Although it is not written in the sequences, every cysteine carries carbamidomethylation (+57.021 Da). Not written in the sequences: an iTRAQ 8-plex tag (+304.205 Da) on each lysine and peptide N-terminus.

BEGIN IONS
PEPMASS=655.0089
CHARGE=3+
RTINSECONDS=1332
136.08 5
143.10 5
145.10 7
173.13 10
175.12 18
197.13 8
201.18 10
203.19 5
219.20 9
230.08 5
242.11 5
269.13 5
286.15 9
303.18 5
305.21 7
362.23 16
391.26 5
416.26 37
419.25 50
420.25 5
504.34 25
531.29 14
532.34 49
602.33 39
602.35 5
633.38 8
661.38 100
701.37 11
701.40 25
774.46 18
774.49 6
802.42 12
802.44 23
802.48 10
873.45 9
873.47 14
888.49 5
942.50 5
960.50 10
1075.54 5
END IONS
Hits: {"GGIELNDSATVADLQR": 0.99}
Modifications: only the fixed ones; Formula: C75[13C]7H139N24[15N]O30; Calculated monoisotopic mass: 1962.0325 Da; Precursor error: -14.1 ppm; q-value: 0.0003; Neutral mass: 1962.005 Da; Residues the ladder does not order: none
Fragment annotation: 661.38 is b4 | 419.25 is b2 | 532.34 is b3 | 602.33 is y5 | 416.26 is y3 | 701.40 is y6 | 504.34 is a3 | 802.44 is y7 | 774.46 is b5 | 175.12 is y1 | 362.23 is b1 | 531.29 is y4 | 873.47 is y8 | 960.50 is y9 | 286.15 is y2-NH3 | 633.38 is a4 | 305.21 is intact tag | 303.18 is y2 | 230.08 is internal-ND | 888.49 is b6 | 1075.54 is y10 | 391.26 is a2 | 942.50 is y9-H2O

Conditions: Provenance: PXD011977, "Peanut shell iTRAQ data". Origin (species): Arachis hypogaea. Sample details: run type: fraction series; material: shell; extract: high-pH reversed-phase peptide fraction; itraq channels: mixed treatment conditions. enzyme=trypsin. The experiment used TripleTOF 5600 as its mass spectrometer.